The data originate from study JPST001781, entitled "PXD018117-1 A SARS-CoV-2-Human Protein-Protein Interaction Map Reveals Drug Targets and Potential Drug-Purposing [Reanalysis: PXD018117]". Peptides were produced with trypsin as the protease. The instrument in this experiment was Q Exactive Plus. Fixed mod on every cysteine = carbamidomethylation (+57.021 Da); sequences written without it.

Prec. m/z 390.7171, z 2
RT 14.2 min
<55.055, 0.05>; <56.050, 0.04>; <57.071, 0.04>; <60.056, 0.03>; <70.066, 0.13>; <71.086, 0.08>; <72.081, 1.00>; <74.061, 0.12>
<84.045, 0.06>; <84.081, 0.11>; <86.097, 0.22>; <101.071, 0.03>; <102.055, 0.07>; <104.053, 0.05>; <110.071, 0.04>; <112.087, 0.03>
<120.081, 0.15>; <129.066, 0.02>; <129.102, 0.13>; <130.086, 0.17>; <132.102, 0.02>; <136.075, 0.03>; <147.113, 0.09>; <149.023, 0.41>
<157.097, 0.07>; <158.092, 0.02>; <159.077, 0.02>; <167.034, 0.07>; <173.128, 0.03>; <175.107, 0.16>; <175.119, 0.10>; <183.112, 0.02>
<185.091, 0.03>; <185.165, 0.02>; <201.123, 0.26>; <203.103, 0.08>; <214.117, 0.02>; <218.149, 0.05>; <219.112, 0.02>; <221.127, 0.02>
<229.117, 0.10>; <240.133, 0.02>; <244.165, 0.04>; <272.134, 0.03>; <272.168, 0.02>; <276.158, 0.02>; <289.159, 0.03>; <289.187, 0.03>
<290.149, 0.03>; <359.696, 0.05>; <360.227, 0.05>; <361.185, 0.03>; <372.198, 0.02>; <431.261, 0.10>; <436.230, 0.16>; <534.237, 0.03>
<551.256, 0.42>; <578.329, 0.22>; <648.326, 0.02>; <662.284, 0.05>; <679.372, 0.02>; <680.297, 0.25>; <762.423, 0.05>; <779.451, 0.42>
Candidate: TTFAAAAK [99%]
Modifications: none; Chemical formula: C35H57N9O11; Error: +2.4 ppm; Cleavages seen: 7 of 7; Measured neutral mass: 779.420 Da
Marked peaks:
<55.055, 0.05> = unassigned; <56.050, 0.04> = unassigned; <57.071, 0.04> = unassigned; <60.056, 0.03> = unassigned; <70.066, 0.13> = unassigned; <71.086, 0.08> = unassigned; <72.081, 1.00> = unassigned; <74.061, 0.12> = a_1
<84.045, 0.06> = unassigned; <84.081, 0.11> = Imm-K-NH3; <86.097, 0.22> = unassigned; <101.071, 0.03> = unassigned; <102.055, 0.07> = unassigned; <104.053, 0.05> = unassigned; <110.071, 0.04> = unassigned; <112.087, 0.03> = unassigned
<120.081, 0.15> = Imm-F; <129.066, 0.02> = unassigned; <129.102, 0.13> = y_1-H2O; <130.086, 0.17> = y_1-NH3; <132.102, 0.02> = unassigned; <136.075, 0.03> = unassigned; <147.113, 0.09> = y_1; <149.023, 0.41> = unassigned
<157.097, 0.07> = unassigned; <158.092, 0.02> = unassigned; <159.077, 0.02> = unassigned; <167.034, 0.07> = unassigned; <173.128, 0.03> = unassigned; <175.107, 0.16> = a_2; <175.119, 0.10> = unassigned; <183.112, 0.02> = unassigned
<185.091, 0.03> = b_2-H2O; <185.165, 0.02> = unassigned; <201.123, 0.26> = y_2-NH3; <203.103, 0.08> = b_2; <214.117, 0.02> = internal AAA; <218.149, 0.05> = y_2; <219.112, 0.02> = unassigned; <221.127, 0.02> = unassigned
<229.117, 0.10> = unassigned; <240.133, 0.02> = unassigned; <244.165, 0.04> = unassigned; <272.134, 0.03> = unassigned; <272.168, 0.02> = unassigned; <276.158, 0.02> = unassigned; <289.159, 0.03> = unassigned; <289.187, 0.03> = y_3
<290.149, 0.03> = internal FAA; <359.696, 0.05> = unassigned; <360.227, 0.05> = y_4; <361.185, 0.03> = internal FAAA; <372.198, 0.02> = unassigned; <431.261, 0.10> = y_5; <436.230, 0.16> = unassigned; <534.237, 0.03> = unassigned
<551.256, 0.42> = unassigned; <578.329, 0.22> = y_6; <648.326, 0.02> = unassigned; <662.284, 0.05> = unassigned; <679.372, 0.02> = y_7; <680.297, 0.25> = unassigned; <762.423, 0.05> = unassigned; <779.451, 0.42> = unassigned